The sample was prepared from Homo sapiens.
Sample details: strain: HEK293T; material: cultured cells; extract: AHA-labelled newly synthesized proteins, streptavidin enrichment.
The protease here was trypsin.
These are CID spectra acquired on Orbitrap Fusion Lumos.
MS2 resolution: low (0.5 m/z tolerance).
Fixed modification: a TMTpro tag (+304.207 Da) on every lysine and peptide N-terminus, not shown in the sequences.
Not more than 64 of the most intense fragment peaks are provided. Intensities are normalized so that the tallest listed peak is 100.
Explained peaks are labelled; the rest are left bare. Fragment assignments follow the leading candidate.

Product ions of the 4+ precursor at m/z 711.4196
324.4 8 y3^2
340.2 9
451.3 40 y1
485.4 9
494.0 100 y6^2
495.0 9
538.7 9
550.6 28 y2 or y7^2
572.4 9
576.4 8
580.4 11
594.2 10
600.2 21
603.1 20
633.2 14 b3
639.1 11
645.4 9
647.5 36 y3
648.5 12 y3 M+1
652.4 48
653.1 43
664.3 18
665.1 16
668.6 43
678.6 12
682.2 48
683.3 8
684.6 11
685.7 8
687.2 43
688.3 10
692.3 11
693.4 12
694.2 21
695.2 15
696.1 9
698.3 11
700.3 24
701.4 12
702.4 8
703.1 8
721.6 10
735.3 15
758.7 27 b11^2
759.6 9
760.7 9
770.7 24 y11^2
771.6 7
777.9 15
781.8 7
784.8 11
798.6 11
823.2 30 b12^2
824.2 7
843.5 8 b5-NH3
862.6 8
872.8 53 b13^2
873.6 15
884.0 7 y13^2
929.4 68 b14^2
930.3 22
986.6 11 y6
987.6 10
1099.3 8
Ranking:
#1 TNILNSEQVIVEVLPNQPVK (prob. 99%)
Chemical formula: C115[13C]14H218N28[15N]4O38
Share of listed intensity explained: 39%
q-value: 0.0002
From protein: Structural maintenance of chromosomes flexible hinge domain-containing protein 1 (SMCHD1, A6NHR9)
Taxon: Homo sapiens
Neutral mass: 2841.649 Da
Order taken from the database: T1-I3, L4-E7, Q8-V9, I10-V11, P15-Q17, P18-V19